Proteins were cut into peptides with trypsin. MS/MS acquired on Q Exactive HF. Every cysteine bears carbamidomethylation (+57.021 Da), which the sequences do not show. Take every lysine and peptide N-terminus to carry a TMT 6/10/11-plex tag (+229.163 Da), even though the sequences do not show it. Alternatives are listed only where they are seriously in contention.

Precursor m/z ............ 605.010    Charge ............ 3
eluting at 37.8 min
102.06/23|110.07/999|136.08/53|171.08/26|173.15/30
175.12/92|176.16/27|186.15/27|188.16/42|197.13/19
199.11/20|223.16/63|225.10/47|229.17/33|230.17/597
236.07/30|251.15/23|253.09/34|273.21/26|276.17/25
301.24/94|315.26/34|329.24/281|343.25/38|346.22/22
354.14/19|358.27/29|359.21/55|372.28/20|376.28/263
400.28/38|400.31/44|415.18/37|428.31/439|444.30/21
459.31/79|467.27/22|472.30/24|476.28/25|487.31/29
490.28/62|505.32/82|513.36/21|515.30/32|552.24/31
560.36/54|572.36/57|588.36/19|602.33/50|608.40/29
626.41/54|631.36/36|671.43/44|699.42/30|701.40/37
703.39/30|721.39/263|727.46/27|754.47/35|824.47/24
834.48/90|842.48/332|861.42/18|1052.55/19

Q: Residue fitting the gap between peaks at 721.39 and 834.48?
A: gap=113.09; residue=leucine or isoleucine (L/I); residue mass=113.08

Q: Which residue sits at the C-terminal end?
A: K = lysine.

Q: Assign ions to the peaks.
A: {"376.28": "y1 +K", "505.32": "y2 +E", "721.39": "y4 +DT", "834.48": "y5 +I", "329.24": "b1 +V", "428.31": "b2 +V", "626.41": "b4 +PT", "727.46": "b5 +T", "842.48": "b6 +D", "490.28": "b7^2 +H", "358.27": "y1-H2O", "487.31": "y2-H2O", "588.36": "y3-H2O", "703.39": "y4-H2O", "608.40": "b4-H2O", "824.47": "b6-H2O", "301.24": "a1", "400.31": "a2", "197.13": "int VP", "199.11": "int PT", "223.16": "int HI-CO", "225.10": "int DH-CO", "251.15": "int HI", "253.09": "int DH", "354.14": "int TDH", "415.18": "int PTTD", "552.24": "int PTTDH", "102.06": "immonium E", "110.07": "immonium H", "230.17": "cleaved tag"}

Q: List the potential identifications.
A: VVPTTDHIDTEK
Confidence: confident, 99%

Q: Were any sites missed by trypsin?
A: Count: 0.